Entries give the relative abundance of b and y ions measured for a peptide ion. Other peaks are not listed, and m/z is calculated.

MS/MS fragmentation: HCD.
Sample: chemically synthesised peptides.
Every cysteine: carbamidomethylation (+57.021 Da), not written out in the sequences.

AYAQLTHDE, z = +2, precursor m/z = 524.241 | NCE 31
148.0604 15 y(1)+
235.1077 62 b(2)+
263.0874 4 y(2)+
306.1448 11 b(3)+
371.6719 4 y(6)++
400.1463 35 y(3)+
407.1905 6 y(7)++
434.2034 3 b(4)+
488.7222 7 y(8)++
501.1940 29 y(4)+
547.2875 2 b(5)+
614.2780 43 y(5)+
648.3351 2 b(6)+
742.3366 20 y(6)+
813.3737 100 y(7)+
976.4371 5 y(8)+

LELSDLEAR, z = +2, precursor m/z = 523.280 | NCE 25
175.1190 1 y(1)+
243.1339 100 b(2)+
246.1561 6 y(2)+
345.6745 1 y(6)++
356.2180 10 b(3)+
375.1987 6 y(3)+
402.2165 10 y(7)++
443.2500 2 b(4)+
466.7378 1 y(8)++
488.2827 9 y(4)+
558.2770 2 b(5)+
603.3097 14 y(5)+
690.3417 45 y(6)+
803.4258 86 y(7)+
932.4683 11 y(8)+

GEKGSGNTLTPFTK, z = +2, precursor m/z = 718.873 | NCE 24
147.1128 9 y(1)+
187.0713 3 b(2)+
248.1605 15 y(2)+
315.1663 8 b(3)+
372.1878 11 b(4)+
395.2289 2 y(3)+
459.2198 12 b(5)+
492.2816 86 y(4)+
516.2413 2 b(6)+
593.3293 25 y(5)+
625.8406 100 y(12)++
630.2842 4 b(7)+
645.8199 3 b(13)++
690.3619 6 y(13)++
706.4134 10 y(6)+
731.3318 5 b(8)+
807.4611 11 y(7)+
844.4159 13 b(9)+
921.5040 5 y(8)+
945.4636 53 b(10)+
978.5255 20 y(9)+
1065.5575 17 y(10)+
1122.5790 70 y(11)+
1189.5848 9 b(12)+
1250.6740 4 y(12)+
1290.6324 6 b(13)+

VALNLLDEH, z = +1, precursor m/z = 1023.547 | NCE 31
156.0768 97 y(1)+
171.1128 17 b(2)+
284.1969 9 b(3)+
285.1194 49 y(2)+
398.2398 56 b(4)+
400.1463 100 y(3)+
511.3239 58 b(5)+
513.2303 87 y(4)+
624.4079 10 b(6)+
626.3144 41 y(5)+
739.4349 14 b(7)+
740.3574 38 y(6)+
853.4414 28 y(7)+

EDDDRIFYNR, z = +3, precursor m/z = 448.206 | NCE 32
175.1190 62 y(1)+
226.6162 2 y(3)++
245.0768 2 b(2)+
289.1619 30 y(2)+
300.1505 2 y(4)++
434.7430 39 y(6)++
452.2252 100 y(3)+
492.2565 55 y(7)++
549.7700 52 y(8)++
599.2936 56 y(4)+
607.2834 33 y(9)++
631.2318 3 b(5)+
712.3777 9 y(5)+

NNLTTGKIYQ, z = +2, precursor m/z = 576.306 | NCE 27
147.0764 31 y(1)+
229.0931 99 b(2)+
310.1397 26 y(2)+
342.1772 48 b(3)+
443.2249 8 b(4)+
462.2635 4 y(8)++
519.2849 7 y(9)++
551.3188 4 y(4)+
601.2940 4 b(6)+
608.3402 26 y(5)+
709.3879 53 y(6)+
810.4356 100 y(7)+
842.4730 17 b(8)+
923.5197 37 y(8)+
1005.5364 8 b(9)+

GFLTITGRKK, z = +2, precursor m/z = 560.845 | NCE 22
147.1128 39 y(1)+
205.0972 36 b(2)+
275.2078 8 y(2)+
318.1812 41 b(3)+
351.7347 4 y(6)++
402.2585 55 y(7)++
419.2289 39 b(4)+
431.3089 2 y(3)+
458.8005 97 y(8)++
487.7927 7 b(9)++
488.3304 35 y(4)+
532.3130 18 b(5)+
589.3780 100 y(5)+
633.3607 5 b(6)+
702.4621 47 y(6)+
803.5098 60 y(7)+
846.4832 8 b(8)+
916.5938 11 y(8)+
974.5782 27 b(9)+

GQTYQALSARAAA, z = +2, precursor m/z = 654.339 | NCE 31
161.0921 3 y(2)+
186.0873 54 b(2)+
232.1292 2 y(3)+
287.1350 40 b(3)+
388.2303 11 y(4)+
429.7432 3 y(9)++
450.1983 4 b(4)+
459.2674 22 y(5)+
538.7778 3 b(10)++
546.2994 68 y(6)+
578.2569 2 b(5)+
649.2940 6 b(6)+
659.3835 68 y(7)+
730.4206 100 y(8)+
762.3781 3 b(7)+
858.4792 81 y(9)+
1021.5425 42 y(10)+
1076.5483 2 b(10)+
1122.5902 39 y(11)+

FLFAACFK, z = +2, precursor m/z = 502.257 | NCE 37
147.1128 15 y(1)+
261.1598 47 b(2)+
294.1812 60 y(2)+
408.2282 2 b(3)+
454.2119 73 y(3)+
479.2653 1 b(4)+
525.2490 67 y(4)+
596.2861 74 y(5)+
743.3545 100 y(6)+
856.4386 11 y(7)+

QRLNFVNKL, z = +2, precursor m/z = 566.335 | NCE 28
132.1019 8 y(1)+
260.1969 32 y(2)+
285.1670 5 b(2)+
330.1848 8 b(5)++
374.2398 20 y(3)+
398.2510 3 b(3)+
436.7405 3 b(7)++
473.3082 3 y(4)+
500.7880 6 b(8)++
512.2939 14 b(4)+
620.3766 3 y(5)+
659.3624 49 b(5)+
758.4308 100 b(6)+
872.4737 88 b(7)+
1000.5687 6 b(8)+

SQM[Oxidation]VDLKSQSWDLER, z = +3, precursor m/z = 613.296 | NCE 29
175.1190 18 y(1)+
216.0979 100 b(2)+
304.1616 7 y(2)+
359.6796 3 y(5)++
363.1333 27 b(3)+
409.7075 1 b(7)++
417.2456 32 y(3)+
462.2017 4 b(4)+
510.7409 1 y(8)++
532.2725 36 y(4)+
574.7884 34 y(9)++
577.2286 6 b(5)+
631.3304 48 y(10)++
688.8439 53 y(11)++
718.3519 28 y(5)+
738.3781 50 y(12)++
805.3839 46 y(6)+
811.8958 100 y(13)++
818.4077 3 b(7)+
905.4397 2 b(8)+
933.4424 14 y(7)+
1020.4745 59 y(8)+
1148.5695 11 y(9)+
1261.6536 4 y(10)+
1376.6804 4 y(11)+